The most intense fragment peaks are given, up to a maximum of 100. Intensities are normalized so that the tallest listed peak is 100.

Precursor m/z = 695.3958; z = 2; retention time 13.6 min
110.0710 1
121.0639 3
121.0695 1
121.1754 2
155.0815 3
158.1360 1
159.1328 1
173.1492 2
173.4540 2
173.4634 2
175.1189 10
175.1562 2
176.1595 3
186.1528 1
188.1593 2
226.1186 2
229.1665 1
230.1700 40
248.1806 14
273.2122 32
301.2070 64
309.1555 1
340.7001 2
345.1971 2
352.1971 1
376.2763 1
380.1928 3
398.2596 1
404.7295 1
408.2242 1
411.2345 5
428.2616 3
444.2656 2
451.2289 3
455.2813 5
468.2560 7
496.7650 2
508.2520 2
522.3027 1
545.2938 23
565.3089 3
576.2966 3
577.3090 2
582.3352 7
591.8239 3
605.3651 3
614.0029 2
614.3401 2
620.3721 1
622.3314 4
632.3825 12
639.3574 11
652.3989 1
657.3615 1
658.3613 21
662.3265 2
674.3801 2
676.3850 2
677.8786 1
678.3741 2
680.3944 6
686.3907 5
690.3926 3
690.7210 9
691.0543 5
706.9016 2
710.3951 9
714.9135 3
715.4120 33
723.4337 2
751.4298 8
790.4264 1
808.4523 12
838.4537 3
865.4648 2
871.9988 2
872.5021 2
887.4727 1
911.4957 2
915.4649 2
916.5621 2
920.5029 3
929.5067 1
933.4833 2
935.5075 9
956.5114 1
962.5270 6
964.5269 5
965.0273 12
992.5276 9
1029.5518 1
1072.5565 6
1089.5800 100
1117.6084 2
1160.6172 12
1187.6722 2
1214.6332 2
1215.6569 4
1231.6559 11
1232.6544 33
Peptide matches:
1. (tmt)-APGPQAGPGPGVR [0.99]
Precursor error: +3.1 ppm
Explained intensity: 60%
Measured neutral mass: 1388.777 Da
Residues the ladder does not order: P8-G9, P10-V12
Fragment annotation: {"y12": 1089.5800, "b1": 301.2070, "whole tag": 230.1700, "a1": 273.2122, "y12++": 545.2938, "b7": 808.4523, "y7": 639.3574, "y1": 175.1189, "y8": 710.3951, "y10": 935.5075, "y11": 992.5276, "b6": 751.4298, "y10++": 468.2560, "y6": 582.3352, "b9": 962.5270, "y12-NH3": 1072.5565, "b5": 680.3944, "y4-NH3": 411.2345, "prec-H2O++": 686.3907, "b3": 455.2813, "y7-NH3": 622.3314, "int PGPQA": 451.2289, "y9": 838.4537, "y6-NH3": 565.3089, "int PGPQ": 380.1928, "y4": 428.2616, "int PG": 155.0815, "int PQ": 226.1186, "y11++": 496.7650, "int PGPQAG": 508.2520, "a6": 723.4337, "b2": 398.2596, "int GPGP": 309.1555, "int PGPGV": 408.2242, "a5": 652.3989}

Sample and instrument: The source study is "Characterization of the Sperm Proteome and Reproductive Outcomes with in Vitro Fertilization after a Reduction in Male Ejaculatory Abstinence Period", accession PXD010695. The material is from Homo sapiens. Recorded for this sample: material: sperm from semen; clinical group: normal. Cleaved with trypsin. Fragmentation was carried out by HCD, with Orbitrap Fusion as the instrument.